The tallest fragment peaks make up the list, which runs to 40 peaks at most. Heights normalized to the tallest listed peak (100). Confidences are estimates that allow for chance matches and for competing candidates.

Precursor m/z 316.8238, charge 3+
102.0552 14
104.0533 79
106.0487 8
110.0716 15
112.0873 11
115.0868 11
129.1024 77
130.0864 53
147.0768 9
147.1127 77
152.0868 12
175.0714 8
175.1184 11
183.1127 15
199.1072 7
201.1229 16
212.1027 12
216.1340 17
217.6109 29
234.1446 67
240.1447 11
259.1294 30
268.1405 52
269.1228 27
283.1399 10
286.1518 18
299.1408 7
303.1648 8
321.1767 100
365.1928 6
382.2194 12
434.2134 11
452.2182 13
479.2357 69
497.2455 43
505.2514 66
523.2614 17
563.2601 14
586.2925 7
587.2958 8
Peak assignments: [(147.1127, "y1+ +K"), (234.1446, "y2+ +S"), (321.1767, "y3+ +S"), (452.2182, "y4+ +M"), (286.1518, "b2+ +ER"), (497.2455, "b4+ +PN"), (129.1024, "y1-H2O+"), (130.0864, "y1-NH3+"), (216.1340, "y2-H2O+"), (303.1648, "y3-H2O+"), (152.0868, "y3-H2O++"), (268.1405, "b2-H2O+"), (269.1228, "b2-NH3+"), (365.1928, "b3-H2O+"), (479.2357, "b4-H2O+"), (102.0552, "a1+"), (147.0768, "int. SS-CO"), (175.0714, "int. SS"), (212.1027, "int. PN"), (104.0533, "imm M"), (112.0873, "imm R-NH3")]
Sequences that fit:
#1 ERPNMSSK (confident, 99%)
PTMs: none | Chemical formula: C37H65N13O14S | Theoretical neutral mass: 947.4495 Da | Error: +0.1 ppm | Intensity explained: 72% | Source protein: SAP domain-containing protein (AXG93_4363s1020, A0A176W2N2) | Protein positions: 690-697 | Measured neutral mass: 947.450 Da

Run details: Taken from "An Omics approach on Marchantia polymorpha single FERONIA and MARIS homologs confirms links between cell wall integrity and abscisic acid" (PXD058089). The sample was sourced from Marchantia polymorpha. Sample details: run type: fraction series; material: thallus with rhizoids; pooled conditions: Tak-1, Tak-2, Mpfer-1, Mpmri-1; extract: strong cation exchange fractionation; fraction: SCX fraction 8. Peptides were generated by digestion with trypsin. The instrument was Q Exactive Plus, and the fragmentation method was HCD.